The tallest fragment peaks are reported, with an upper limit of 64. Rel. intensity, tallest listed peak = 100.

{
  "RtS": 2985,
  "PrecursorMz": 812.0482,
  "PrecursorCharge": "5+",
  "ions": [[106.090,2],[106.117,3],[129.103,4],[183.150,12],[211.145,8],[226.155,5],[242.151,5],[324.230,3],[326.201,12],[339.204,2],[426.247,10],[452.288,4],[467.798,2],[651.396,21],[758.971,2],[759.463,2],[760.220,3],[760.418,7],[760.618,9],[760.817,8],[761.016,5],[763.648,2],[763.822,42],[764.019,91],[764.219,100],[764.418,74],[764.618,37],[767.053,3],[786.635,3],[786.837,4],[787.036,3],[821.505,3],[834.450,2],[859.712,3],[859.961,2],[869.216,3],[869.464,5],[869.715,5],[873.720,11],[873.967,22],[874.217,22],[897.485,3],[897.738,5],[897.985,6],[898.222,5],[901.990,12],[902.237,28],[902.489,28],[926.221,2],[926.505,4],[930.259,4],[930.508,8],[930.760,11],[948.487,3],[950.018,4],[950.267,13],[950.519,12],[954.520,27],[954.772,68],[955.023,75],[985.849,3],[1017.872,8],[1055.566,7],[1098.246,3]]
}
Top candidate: AGIPVLGTAVEDIDRAEDRERFDQLLIELGIPKPPGR
Reliability: uncertain, 60%
Explained peaks:
242.151  b_3
326.201  y_6(2+)
339.204  b_4
426.247  y_4
467.798  y_9(2+)
651.396  y_6
763.822  y_34(5+)
764.019  y_34(5+) M+1
764.219  y_34(5+) M+2
764.418  y_34(5+) M+3
821.505  y_8
1098.246  b_30(3+)

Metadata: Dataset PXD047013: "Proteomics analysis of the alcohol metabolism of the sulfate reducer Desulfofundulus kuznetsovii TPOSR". The origin of the sample is Desulfofundulus sp. TPOSR. Sample details: strain: TPOSR (DSM 110707); genome: GCF_011393055.1; material: cells; treatment: lactate (20 mM) as electron donor; time: mid-exponential phase. Digestion protease: trypsin. Setup: Orbitrap Exploris 480, HCD.